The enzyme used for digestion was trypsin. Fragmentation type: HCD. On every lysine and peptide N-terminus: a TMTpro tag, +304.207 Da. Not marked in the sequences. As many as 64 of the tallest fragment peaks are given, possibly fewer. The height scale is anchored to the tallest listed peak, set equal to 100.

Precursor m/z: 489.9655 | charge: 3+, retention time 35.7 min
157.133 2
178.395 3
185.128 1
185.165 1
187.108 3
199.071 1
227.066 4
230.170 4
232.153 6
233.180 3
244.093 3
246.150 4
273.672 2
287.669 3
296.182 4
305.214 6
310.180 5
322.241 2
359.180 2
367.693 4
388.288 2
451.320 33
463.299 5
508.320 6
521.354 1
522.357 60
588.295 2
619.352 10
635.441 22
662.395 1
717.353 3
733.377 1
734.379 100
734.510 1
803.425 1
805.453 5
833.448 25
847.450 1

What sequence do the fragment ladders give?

A neutral mass of 1466.875 Da follows from the precursor at m/z 489.9655 with charge 3+.

y series, C-terminal residue first, counted from water plus a proton (19.018):
y1 451.320: +432.302 = K(+304.21)
y2 522.357: +71.037 = A
y3 635.441: +113.084 = L/I
y4 734.510: +99.069 = V
Between the last y ion and the whole peptide (MH+): 733.37 = a gap that this step does not resolve

The b series is read from the N-terminus and starts from a proton (1.007):
b2 619.352: +618.345 = a gap, perhaps Q + W, after taking off the terminal +304.21
b3 734.379: +115.027 = D
b4 833.448: +99.069 = V
Gap from the last b ion to MH+ - H2O: 616.42 = a gap that this step does not resolve

Putting the steps together: (618.345 Da)DVLAK. This is not a full sequence. I and L are not distinguished.

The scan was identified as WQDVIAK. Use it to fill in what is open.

618.345: (tmtpro)-WQ, 618.345 by calculation
Its calculated mass is 1466.874 Da, and the precursor gives 1466.875.

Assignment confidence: almost certain
Marked peaks: 451.320 = y1, 522.357 = y2, 635.441 = y3, 734.510 = y4, 619.352 = b2, 734.379 = b3, 833.448 = b4, 717.353 = b3-NH3, 463.299 = a1, 805.453 = a4, 157.133 = internal IA-CO, 185.128 = internal IA, 244.093 = internal QD, 305.214 = intact tag